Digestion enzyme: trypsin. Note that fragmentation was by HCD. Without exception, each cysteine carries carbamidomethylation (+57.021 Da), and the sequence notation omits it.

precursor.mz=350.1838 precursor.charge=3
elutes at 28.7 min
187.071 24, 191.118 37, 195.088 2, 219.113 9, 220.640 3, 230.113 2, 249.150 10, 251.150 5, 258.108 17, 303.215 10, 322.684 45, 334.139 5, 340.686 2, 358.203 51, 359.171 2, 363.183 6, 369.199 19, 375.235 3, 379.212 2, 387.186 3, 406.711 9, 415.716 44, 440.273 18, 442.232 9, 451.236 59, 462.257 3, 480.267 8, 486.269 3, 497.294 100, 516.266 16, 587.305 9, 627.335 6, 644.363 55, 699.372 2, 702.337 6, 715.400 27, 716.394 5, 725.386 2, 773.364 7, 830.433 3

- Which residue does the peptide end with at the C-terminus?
  K (lysine).

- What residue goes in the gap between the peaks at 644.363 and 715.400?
  Spacing 71.037 -> alanine (A), residue mass 71.037.

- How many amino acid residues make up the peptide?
  Its length is 9 residues.

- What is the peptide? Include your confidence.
  FADAFGHRK
P(correct): 99%

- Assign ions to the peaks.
    497.294 y4
  451.236 y8²⁺
  644.363 y5
  358.203 y6²⁺
  322.684 y5²⁺
  415.716 y7²⁺
  191.118 a2
  715.400 y6
  187.071 internal AD
  440.273 y3
  258.108 internal ADA
  249.150 y4²⁺
  303.215 y2
  442.232 y8-H2O²⁺
  406.711 y7-H2O²⁺
  219.113 b2
  480.267 y4-NH3
  627.335 y5-NH3
  334.139 b3
  220.640 y3²⁺
  830.433 y7
  195.088 internal GH

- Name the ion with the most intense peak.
  The ion at m/z 497.294 is y4, corresponding to the last 4 residues (GHRK), charge 1+.

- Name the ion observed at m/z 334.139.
  mz=334.139; ion=b3; description=the first 3 residues (FAD), charge 1+

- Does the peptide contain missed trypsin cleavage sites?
  n = 1; after R8.

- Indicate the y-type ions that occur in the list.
  y2, y3, y4, y5, y6, y7 and y8.